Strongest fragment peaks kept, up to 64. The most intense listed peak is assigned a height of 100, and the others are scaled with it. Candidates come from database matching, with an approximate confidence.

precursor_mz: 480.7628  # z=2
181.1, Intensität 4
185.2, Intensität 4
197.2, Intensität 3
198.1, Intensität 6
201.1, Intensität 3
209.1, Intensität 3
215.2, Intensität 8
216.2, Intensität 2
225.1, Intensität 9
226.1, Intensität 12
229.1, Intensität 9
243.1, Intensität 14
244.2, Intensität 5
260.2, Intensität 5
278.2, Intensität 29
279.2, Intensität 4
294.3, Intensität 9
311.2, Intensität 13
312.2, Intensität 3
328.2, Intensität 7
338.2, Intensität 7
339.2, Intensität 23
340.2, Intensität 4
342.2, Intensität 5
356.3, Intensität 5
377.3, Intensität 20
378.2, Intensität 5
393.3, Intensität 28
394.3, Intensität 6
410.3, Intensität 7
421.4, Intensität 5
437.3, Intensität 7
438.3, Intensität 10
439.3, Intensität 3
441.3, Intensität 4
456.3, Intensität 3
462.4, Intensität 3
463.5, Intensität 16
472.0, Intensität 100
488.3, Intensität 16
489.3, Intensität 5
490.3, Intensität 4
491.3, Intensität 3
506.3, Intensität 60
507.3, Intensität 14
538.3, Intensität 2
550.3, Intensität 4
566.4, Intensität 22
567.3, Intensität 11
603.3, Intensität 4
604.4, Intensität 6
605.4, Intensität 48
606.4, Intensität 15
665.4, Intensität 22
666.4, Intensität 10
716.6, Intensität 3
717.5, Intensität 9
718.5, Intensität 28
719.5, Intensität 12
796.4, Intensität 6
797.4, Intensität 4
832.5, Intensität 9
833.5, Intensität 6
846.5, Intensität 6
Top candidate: QNLVEVMK (prob. 0.99)
Matched intensity: 71%; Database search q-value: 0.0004; Order not fixed by the main ion series: M7-K8
Fragment matches:
* 215.2 = a2
* 225.1 = b2-H2O
* 226.1 = b2-NH3
* 243.1 = b2
* 260.2 = y2-H2O
* 278.2 = y2
* 294.3 = y5-H2O++
* 328.2 = a3
* 338.2 = b3-H2O
* 339.2 = b3-NH3
* 356.3 = b3
* 377.3 = y3
* 378.2 = y3 13C
* 437.3 = b4-H2O
* 438.3 = b4-NH3
* 439.3 = b4-NH3 13C
* 472.0 = parent-H2O++
* 488.3 = y4-H2O
* 506.3 = y4
* 507.3 = y4 13C
* 566.4 = b5-H2O
* 605.4 = y5
* 606.4 = y5 13C
* 665.4 = b6-H2O
* 718.5 = y6
* 719.5 = y6 13C
* 796.4 = b7-H2O
* 832.5 = y7

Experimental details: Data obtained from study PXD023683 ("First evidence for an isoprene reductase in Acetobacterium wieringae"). An anaerobic enrichment culture dominated by Acetobacterium wieringae (with a minor Comamonas sp.) was grown on H2/bicarbonate with or without isoprene to find proteins involved in isoprene reduction to methylbutene. Label-free comparative metaproteomics of replicate cultures from both conditions was combined with metagenome-assembled genomes. Sample details: organism: enrichment culture (Acetobacterium wieringae and Comamonas sp.); material: cells; medium: H2/bicarbonate minimal medium; treatment: no isoprene; time: 10 days. Proteolytic enzyme: trypsin. Spectra from Orbitrap Fusion Lumos, fragmentation method HCD. Fragments were measured at unit resolution, so match them within 0.5 m/z.